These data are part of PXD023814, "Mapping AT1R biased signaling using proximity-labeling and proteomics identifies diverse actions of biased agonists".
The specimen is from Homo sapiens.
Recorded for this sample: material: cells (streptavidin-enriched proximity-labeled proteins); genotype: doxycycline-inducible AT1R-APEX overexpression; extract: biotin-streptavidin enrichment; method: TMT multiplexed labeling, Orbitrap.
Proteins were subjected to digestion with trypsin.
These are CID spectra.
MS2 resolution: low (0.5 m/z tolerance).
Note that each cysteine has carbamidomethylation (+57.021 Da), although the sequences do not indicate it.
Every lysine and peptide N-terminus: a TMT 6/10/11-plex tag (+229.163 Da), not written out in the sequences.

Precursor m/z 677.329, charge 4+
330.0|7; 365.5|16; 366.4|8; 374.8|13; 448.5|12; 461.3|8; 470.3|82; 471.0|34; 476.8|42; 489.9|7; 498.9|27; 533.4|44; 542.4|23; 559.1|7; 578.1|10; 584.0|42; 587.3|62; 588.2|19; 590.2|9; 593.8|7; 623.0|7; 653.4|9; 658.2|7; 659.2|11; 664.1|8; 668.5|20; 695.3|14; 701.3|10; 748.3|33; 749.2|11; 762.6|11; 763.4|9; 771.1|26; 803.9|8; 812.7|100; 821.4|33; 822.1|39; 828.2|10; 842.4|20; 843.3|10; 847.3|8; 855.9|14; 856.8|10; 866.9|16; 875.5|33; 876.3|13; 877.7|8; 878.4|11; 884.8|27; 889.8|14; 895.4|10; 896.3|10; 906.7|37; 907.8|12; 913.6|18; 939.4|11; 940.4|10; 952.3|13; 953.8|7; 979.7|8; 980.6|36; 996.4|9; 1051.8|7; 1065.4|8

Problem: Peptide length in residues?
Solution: 24 amino acid residues.

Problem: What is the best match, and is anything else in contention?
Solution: NVM[Oxidation]SAFGLTDDQVSGPPSAPAEDR (0.99)

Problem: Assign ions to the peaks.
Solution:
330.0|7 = none; 365.5|16 = none; 366.4|8 = none; 374.8|13 = none; 448.5|12 = none; 461.3|8 = none; 470.3|82 = y9^2; 471.0|34 = none; 476.8|42 = none; 489.9|7 = none; 498.9|27 = y10^2; 533.4|44 = none; 542.4|23 = y11^2; 559.1|7 = none; 578.1|10 = none; 584.0|42 = none; 587.3|62 = y5; 588.2|19 = y5+i; 590.2|9 = b3; 593.8|7 = none; 623.0|7 = none; 653.4|9 = none; 658.2|7 = y6; 659.2|11 = none; 664.1|8 = none; 668.5|20 = none; 695.3|14 = none; 701.3|10 = none; 748.3|33 = b5; 749.2|11 = b5+i; 762.6|11 = none; 763.4|9 = none; 771.1|26 = y15^2; 803.9|8 = none; 812.7|100 = b13^2; 821.4|33 = y16^2; 822.1|39 = none; 828.2|10 = none; 842.4|20 = y8; 843.3|10 = y8+i; 847.3|8 = none; 855.9|14 = b14^2; 856.8|10 = none; 866.9|16 = none; 875.5|33 = b15-H2O^2; 876.3|13 = none; 877.7|8 = none; 878.4|11 = b6-NH3 or y17^2; 884.8|27 = b15^2; 889.8|14 = none; 895.4|10 = b6; 896.3|10 = none; 906.7|37 = y18^2; 907.8|12 = none; 913.6|18 = none; 939.4|11 = y9; 940.4|10 = none; 952.3|13 = b7; 953.8|7 = none; 979.7|8 = none; 980.6|36 = none; 996.4|9 = y10; 1051.8|7 = none; 1065.4|8 = b8 or y11-H2O